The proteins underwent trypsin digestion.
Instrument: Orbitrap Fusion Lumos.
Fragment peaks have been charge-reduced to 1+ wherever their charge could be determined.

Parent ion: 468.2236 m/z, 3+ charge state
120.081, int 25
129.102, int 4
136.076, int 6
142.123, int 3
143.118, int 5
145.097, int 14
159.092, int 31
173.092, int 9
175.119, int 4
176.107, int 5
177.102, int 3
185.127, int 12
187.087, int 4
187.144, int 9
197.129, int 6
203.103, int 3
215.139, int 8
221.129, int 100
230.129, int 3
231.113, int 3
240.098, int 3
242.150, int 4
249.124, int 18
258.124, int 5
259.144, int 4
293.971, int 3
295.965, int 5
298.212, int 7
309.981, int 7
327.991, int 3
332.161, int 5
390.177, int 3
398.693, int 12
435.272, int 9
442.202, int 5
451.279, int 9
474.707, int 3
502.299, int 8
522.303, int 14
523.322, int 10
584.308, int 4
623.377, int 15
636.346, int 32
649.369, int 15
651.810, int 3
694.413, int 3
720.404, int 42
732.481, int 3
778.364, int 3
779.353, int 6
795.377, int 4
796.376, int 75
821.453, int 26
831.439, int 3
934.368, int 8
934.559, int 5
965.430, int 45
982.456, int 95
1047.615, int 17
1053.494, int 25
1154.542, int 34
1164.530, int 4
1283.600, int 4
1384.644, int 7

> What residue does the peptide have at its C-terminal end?
The residue is arginine (R).

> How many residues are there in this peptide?
Its length is 11 residues.

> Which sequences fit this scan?
1. TFTAWC[+57.0215]NSHLR[+10.0083] - confident

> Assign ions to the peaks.
120.081 Imm-F, 145.097 internal TA-CO, 159.092 Imm-W, 173.092 internal TA, 185.127 y1, 221.129 a2, 230.129 internal AW-CO, 231.113 b2-H2O, 249.124 b2, 258.124 internal AW, 298.212 y2, 332.161 b3-H2O, 390.177 y6-NH3++, 398.693 y6++, 435.272 y3, 522.303 y4, 636.346 y5, 778.364 y6-H2O, 779.353 y6-NH3, 796.376 y6, 965.430 y7-NH3, 982.456 y7, 1053.494 y8, 1154.542 y9, 1283.600 y10-H2O

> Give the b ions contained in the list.
b2.

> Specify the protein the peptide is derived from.
Alpha-actinin-1 (ACTN1, P12814), residues 36 to 46 (shared; other genes: 3).